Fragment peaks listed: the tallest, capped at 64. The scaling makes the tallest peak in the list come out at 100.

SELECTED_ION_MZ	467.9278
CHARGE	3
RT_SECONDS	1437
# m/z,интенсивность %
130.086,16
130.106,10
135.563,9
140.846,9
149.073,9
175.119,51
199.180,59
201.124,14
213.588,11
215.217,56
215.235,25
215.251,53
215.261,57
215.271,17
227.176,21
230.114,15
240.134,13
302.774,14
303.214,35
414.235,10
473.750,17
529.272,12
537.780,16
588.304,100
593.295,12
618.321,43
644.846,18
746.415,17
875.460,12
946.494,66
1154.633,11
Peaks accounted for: y1 +R (175.119), y2 +K (303.214), y5 +DAE (618.321), y6 +K (746.415), y7 +E (875.460), y8 +A (946.494), y8++ (473.750), y9++ +Q (537.780), y10++ +T (588.304), y11++ +L (644.846), b2 +LL (227.176), y9-NH3++ (529.272), a2 (199.180), int. TQ (230.114), int. LTQA (414.235)
Candidate: LLTQAEKDAEKR - 99%
Precursor mass error: -0.5 ppm
Explained intensity: 59%
Bonds covered: 9 of 11
Observed mass: 1400.762 Da
Order not fixed by the main ion series: D8-E10

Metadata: The peptides come from proteins digested with trypsin. The data come from Q Exactive.